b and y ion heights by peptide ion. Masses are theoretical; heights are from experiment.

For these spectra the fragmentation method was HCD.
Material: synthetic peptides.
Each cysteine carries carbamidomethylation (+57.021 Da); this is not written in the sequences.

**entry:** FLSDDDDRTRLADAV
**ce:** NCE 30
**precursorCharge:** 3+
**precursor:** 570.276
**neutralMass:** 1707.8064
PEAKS
118.0863,1.4% "y1"
189.1234,0.8% "y2"
261.1598,6.7% "b2"
348.1918,0.3% "b3"
451.2643,3.7% "y8++"
508.7778,8.1% "y9++"
566.2913,3.5% "y10++"
623.8047,7.0% "y11++"
681.3182,4.3% "y12++"
724.8342,100.0% "y13++"
745.4203,0.4% "y7"
760.8524,1.5% "b13++"
781.3763,22.7% "y14++"
796.3710,1.2% "b14++"
END

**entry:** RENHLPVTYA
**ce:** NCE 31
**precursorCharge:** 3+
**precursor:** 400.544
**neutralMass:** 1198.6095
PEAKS
253.1183,12.1% "y2"
269.1300,23.1% "b4++"
286.1510,1.9% "b2"
325.6721,45.3% "b5++"
374.1985,27.4% "b6++"
400.1939,16.1% "b3"
423.7327,15.4% "b7++"
474.2565,1.5% "b8++"
537.2528,55.9% "b4"
650.3369,100.0% "b5"
846.4581,2.0% "b7"
947.5057,1.7% "b8"
END

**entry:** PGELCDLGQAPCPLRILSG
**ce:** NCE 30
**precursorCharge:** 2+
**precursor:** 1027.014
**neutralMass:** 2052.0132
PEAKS
155.0815,18.1% "b2"
284.1241,68.9% "b3"
397.2082,36.1% "b4"
545.3406,15.9% "y5"
557.2388,17.8% "b5"
672.2657,50.0% "b6"
755.4774,28.2% "y7"
785.3498,11.6% "b7"
832.8978,16.5% "b15++"
842.3713,6.9% "b8"
889.4398,11.9% "b16++"
915.5081,7.0% "y8"
945.9819,9.0% "b17++"
970.4299,14.0% "b9"
1012.5608,100.0% "y9"
1041.4669,18.3% "b10"
1083.5979,55.8% "y10"
1211.6565,16.1% "y11"
1268.6780,73.2% "y12"
1298.5504,4.7% "b12"
1381.7621,29.7% "y13"
1496.7889,22.1% "y14"
1656.8196,22.2% "y15"
1769.9037,5.5% "y16"
END

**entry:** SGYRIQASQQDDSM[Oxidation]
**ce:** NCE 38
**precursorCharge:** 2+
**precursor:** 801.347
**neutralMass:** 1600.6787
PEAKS
145.0608,1.7% "b2"
166.0532,100.0% "y1"
253.0853,79.9% "y2"
308.1241,5.0% "b3"
368.1122,6.7% "y3"
388.7061,3.4% "b7++"
432.2221,3.3% "b8++"
464.2252,50.8% "b4"
483.1392,3.0% "y4"
496.2514,1.1% "b9++"
560.2807,8.4% "b10++"
577.3093,17.4% "b5"
611.1978,4.2% "y5"
705.3679,48.9% "b6"
739.2563,0.9% "y6"
776.4050,31.4% "b7"
863.4370,26.4% "b8"
991.4955,30.1% "b9"
1119.5542,14.5% "b10"
1234.5811,26.6% "b11"
1349.6080,34.1% "b12"
1436.6400,1.7% "b13"
END

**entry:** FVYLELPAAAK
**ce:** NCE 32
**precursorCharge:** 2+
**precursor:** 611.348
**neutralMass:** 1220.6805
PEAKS
147.1128,5.0% "y1"
218.1499,5.8% "y2"
229.1421,0.6% "y5++"
247.1441,73.7% "b2"
289.1870,9.8% "y3"
360.2242,3.3% "y4"
406.7475,1.8% "y8++"
410.2074,24.3% "b3"
457.2769,98.1% "y5"
488.2791,1.6% "y9++"
523.2915,2.4% "b4"
570.3610,39.7% "y6"
652.3341,1.4% "b5"
699.4036,84.5% "y7"
812.4876,56.0% "y8"
975.5510,100.0% "y9"
1074.6194,4.6% "y10"
END

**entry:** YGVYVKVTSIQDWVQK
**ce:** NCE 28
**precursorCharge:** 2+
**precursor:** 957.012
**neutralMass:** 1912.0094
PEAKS
147.1128,23.9% "y1"
221.0921,17.1% "b2"
275.1714,44.2% "y2"
320.1605,54.9% "b3"
374.2398,38.0% "y3"
483.2238,65.5% "b4"
560.3191,44.6% "y4"
582.2922,50.0% "b5"
666.3695,27.2% "y11++"
675.3461,18.9% "y5"
677.3561,12.2% "b12++"
710.3872,22.1% "b6"
715.9037,26.4% "y12++"
770.3958,21.3% "b13++"
797.4354,24.8% "y13++"
803.4046,22.4% "y6"
809.4556,45.8% "b7"
875.4803,17.6% "y15++"
910.5033,21.8% "b8"
1003.5208,33.7% "y8"
1104.5684,100.0% "y9"
1110.6194,15.1% "b10"
1203.6368,86.6% "y10"
1331.7318,91.9% "y11"
1353.7048,45.9% "b12"
1430.8002,22.6% "y12"
1638.8527,16.3% "b14"
END

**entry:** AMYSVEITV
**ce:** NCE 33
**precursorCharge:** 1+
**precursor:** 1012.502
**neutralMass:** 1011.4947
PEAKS
203.0849,100.0% "b2"
219.1339,35.0% "y2"
366.1482,65.7% "b3"
453.1802,44.8% "b4"
681.2913,38.3% "b6"
END

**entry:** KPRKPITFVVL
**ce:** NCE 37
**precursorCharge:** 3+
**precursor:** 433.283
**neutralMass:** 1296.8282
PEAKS
132.1019,100.0% "y1"
226.1550,1.9% "b2"
231.1703,14.2% "y2"
304.2056,1.3% "b5++"
360.7476,9.3% "b6++"
382.2561,6.4% "b3"
411.2714,15.0% "b7++"
484.8056,64.5% "b8++"
510.3511,6.7% "b4"
534.3398,40.5% "b9++"
583.8740,2.7% "b10++"
607.4039,3.9% "b5"
720.4879,21.6% "b6"
821.5356,7.0% "b7"
968.6040,8.8% "b8"
1067.6724,4.5% "b9"
END

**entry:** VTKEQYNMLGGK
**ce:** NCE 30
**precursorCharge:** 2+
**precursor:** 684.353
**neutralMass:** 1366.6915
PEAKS
147.1128,10.6% "y1"
201.1234,16.8% "b2"
204.1343,16.1% "y2"
261.1557,52.8% "y3"
329.2183,6.9% "b3"
374.2398,19.8% "y4"
458.2609,19.5% "b4"
505.2803,13.4% "y5"
584.2950,100.0% "y10++"
586.3195,7.2% "b5"
619.3232,21.0% "y6"
634.8188,74.0% "y11++"
749.3828,2.2% "b6"
782.3865,40.0% "y7"
863.4258,3.9% "b7"
910.4451,43.2% "y8"
994.4662,4.8% "b8"
1039.4877,88.2% "y9"
1107.5503,4.0% "b9"
1164.5718,2.1% "b10"
1167.5826,34.4% "y10"
1268.6304,6.1% "y11"
END

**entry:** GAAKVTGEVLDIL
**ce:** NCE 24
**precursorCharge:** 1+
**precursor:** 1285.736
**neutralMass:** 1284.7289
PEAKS
328.1979,1.5% "b4"
427.2664,7.3% "b5"
528.3140,8.8% "b6"
585.3355,2.3% "b7"
714.3781,12.0% "b8"
813.4465,28.9% "b9"
859.4771,5.0% "y8"
926.5306,29.9% "b10"
958.5455,2.2% "y9"
1041.5575,41.6% "b11"
1086.6405,2.7% "y10"
1154.6416,100.0% "b12"
1157.6776,3.2% "y11"
END

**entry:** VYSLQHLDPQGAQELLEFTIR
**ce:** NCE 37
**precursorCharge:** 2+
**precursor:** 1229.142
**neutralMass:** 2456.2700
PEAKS
175.1190,15.6% "y1"
263.1390,20.2% "b2"
288.2030,5.2% "y2"
350.1711,23.0% "b3"
389.2507,4.4% "y3"
463.2551,3.3% "b4"
536.3191,15.9% "y4"
591.3011,5.2% "b10++"
591.3137,5.2% "b5"
665.3617,6.4% "y5"
728.3726,18.5% "b6"
778.4457,4.9% "y6"
841.4567,8.8% "b7"
891.5298,9.2% "y7"
956.4836,15.7% "b8"
1020.5724,3.6% "y8"
1148.6310,7.6% "y9"
1219.6681,4.4% "y10"
1276.6896,13.7% "y11"
1501.8009,100.0% "y13"
1616.8279,18.2% "y14"
1729.9119,8.7% "y15"
END

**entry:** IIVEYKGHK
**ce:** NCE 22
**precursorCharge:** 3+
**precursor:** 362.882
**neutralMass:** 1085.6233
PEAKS
147.1128,4.3% "y1"
227.1754,12.3% "b2"
316.6794,8.5% "y5++"
326.2438,0.8% "b3"
381.2007,5.4% "y6++"
430.7349,100.0% "y7++"
455.2864,0.8% "b4"
469.2881,1.7% "y4"
487.2769,66.5% "y8++"
632.3515,9.7% "y5"
761.3940,10.8% "y6"
860.4625,1.7% "y7"
END